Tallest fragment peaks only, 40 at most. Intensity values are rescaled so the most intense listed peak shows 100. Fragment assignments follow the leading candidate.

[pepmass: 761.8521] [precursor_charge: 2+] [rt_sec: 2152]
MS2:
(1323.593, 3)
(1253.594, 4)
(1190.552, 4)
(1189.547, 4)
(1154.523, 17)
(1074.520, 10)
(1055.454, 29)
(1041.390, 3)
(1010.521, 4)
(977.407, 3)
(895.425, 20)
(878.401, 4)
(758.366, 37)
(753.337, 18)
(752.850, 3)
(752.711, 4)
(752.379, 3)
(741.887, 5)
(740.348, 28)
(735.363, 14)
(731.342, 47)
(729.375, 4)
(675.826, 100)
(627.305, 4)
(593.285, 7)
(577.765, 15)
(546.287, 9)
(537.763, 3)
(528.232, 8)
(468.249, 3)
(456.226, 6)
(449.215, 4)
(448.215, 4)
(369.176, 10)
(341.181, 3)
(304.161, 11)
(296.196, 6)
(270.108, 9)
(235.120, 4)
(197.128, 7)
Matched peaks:
ion	m/z
y(2)	304.16
y(4)	546.29
y(6)	758.37
y(7)	895.43
y(7)^2	448.22
y(8)	1055.45
y(8)^2	528.23
y(9)	1154.52
y(9)^2	577.77
y(10)	1253.59
y(10)^2	627.31
y(11)^2	675.83
b(2)	270.11
b(3)	369.18
b(4)	468.25
b(8)	977.41
y(7)-NH3	878.40
a(3)	341.18
p-H2O^2	752.85
p-NH3^2	753.34
internal PV	197.13
internal HP	235.12
internal PVV	296.20
internal PVVC[+57.0215]	456.23
internal PVVC[+57.0215]H	593.29
First choice: [+43.0058]-EPVVC[+57.0215]HPDLEER
Confidence: 99%
Chemical formula: C63H99N19O23S; Calculated mass: 1521.6882 Da; Precursor mass error: +1.0 ppm; Explained intensity: 71%; Backbone bonds with an ion: 8 of 11; Protein match: Tether containing UBX domain for GLUT4 (ASPSCR1, Q9BZE9); Organism: Homo sapiens

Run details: The biological material was derived from Homo sapiens. The sample: strain: BT-474; material: cultured breast cancer cells; extract: full proteome, hydrophilic strong anion exchange fractionation; fraction: 17. Cleavage enzyme: trypsin. The fragmentation method was HCD.